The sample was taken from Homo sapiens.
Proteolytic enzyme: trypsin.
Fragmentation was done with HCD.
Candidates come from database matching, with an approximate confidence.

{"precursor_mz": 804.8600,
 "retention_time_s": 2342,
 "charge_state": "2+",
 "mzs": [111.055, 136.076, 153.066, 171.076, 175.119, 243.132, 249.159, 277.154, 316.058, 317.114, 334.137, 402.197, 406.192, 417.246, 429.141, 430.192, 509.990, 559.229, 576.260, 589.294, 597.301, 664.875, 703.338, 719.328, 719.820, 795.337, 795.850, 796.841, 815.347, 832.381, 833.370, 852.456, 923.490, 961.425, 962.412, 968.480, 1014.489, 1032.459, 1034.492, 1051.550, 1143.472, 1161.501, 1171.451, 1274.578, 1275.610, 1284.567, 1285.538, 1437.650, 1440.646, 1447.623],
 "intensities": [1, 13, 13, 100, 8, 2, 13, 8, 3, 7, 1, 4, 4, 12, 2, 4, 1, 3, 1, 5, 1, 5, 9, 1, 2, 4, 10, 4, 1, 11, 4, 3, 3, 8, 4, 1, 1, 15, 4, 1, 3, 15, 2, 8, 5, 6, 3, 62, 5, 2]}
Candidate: [+42.0106]-EYLEAEENGDLER
Estimated probability: 90%
Alternative assignments: none
Elemental formula: C67H101N17O29 | Precursor error: +6.4 ppm | Source protein: Splicing factor ESS-2 homolog (ESS2, Q96DF8) | Neutral mass: 1607.705 Da | Stretches of unproven order: G9-D10, L11-E12
Ions assigned:
y12 1437.650
y9 1032.459
y10 1161.501
Y immonium 136.076
YL-CO internal 249.159
y3 417.246
y7 832.381
parent-H2O++ 795.850
y6 703.338
YL internal 277.154
y8 961.425
y11 1274.578
y1 175.119
b2-H2O 317.114
y5 589.294
LE internal 243.132
y12++ 719.328
y7-NH3 815.347